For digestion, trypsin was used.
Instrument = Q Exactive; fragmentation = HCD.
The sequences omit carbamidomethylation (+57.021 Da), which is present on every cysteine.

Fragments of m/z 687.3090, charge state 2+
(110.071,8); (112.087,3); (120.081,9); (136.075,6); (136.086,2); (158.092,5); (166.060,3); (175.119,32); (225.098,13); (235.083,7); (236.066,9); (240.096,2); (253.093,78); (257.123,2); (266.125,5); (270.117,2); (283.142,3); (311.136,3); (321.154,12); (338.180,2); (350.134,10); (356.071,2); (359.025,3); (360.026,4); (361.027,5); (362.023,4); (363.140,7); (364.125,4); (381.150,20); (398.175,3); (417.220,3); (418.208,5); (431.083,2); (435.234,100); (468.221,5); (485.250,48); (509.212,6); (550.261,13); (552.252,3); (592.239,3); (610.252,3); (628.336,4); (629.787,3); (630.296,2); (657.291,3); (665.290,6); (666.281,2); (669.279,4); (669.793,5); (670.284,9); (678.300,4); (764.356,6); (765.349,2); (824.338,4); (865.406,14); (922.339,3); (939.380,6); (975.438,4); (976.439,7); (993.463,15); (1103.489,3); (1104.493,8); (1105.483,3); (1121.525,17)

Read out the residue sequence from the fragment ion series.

Precursor neutral mass is 1372.603 Da (m/z 687.3090, charge state 2+).

y series read C-terminus first; origin at water plus a proton (19.018):
y1 175.119: +156.101 = R
y2 338.180: +163.061 = Y
y3 435.234: +97.054 = P
y4 550.261: +115.027 = D
y5 665.290: +115.029 = D
y6 764.356: +99.066 = V
y7 865.406: +101.050 = T
y8 993.463: +128.057 = Q
y9 1121.525: +128.062 = Q
Final y -> MH+: 252.09 = a gap, perhaps D + H

b series, read from the N-terminus, starting from a proton (1.007):
b2 253.093: +252.086 = a gap, perhaps D + H
b3 381.150: +128.057 = Q
b4 509.212: +128.062 = Q
b5 610.252: +101.040 = T
b ion 939.380: +329.128 = a gap of unknown composition
Spacing between the final b ion and MH+ minus water: 416.22 = a gap of unknown composition

Putting the steps together: {252.086}QQTVDDPYR. This is not a full sequence.

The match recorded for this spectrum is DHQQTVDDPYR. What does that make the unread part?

252.086: DH, 252.086 by calculation
Whole peptide: calculated 1372.601 Da, measured 1372.603.

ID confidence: 99%
Fragment annotation:
* 175.119 = y(1)
* 338.180 = y(2)
* 435.234 = y(3)
* 550.261 = y(4)
* 665.290 = y(5)
* 764.356 = y(6)
* 865.406 = y(7)
* 993.463 = y(8)
* 1121.525 = y(9)
* 629.787 = y(10)^2
* 253.093 = b(2)
* 381.150 = b(3)
* 509.212 = b(4)
* 610.252 = b(5)
* 939.380 = b(8)
* 158.092 = y(1)-NH3
* 321.154 = y(2)-NH3
* 418.208 = y(3)-NH3
* 975.438 = y(8)-H2O
* 976.439 = y(8)-NH3
* 1104.493 = y(9)-NH3
* 552.252 = y(9)-H2O^2
* 235.083 = b(2)-H2O
* 363.140 = b(3)-H2O
* 364.125 = b(3)-NH3
* 592.239 = b(5)-H2O
* 922.339 = b(8)-NH3
* 225.098 = a(2)
* 678.300 = parent-H2O^2
* 257.123 = int QQ
* 266.125 = int HQ
* 110.071 = imm(H)
* 112.087 = imm(R-NH3)
* 136.075 = imm(Y)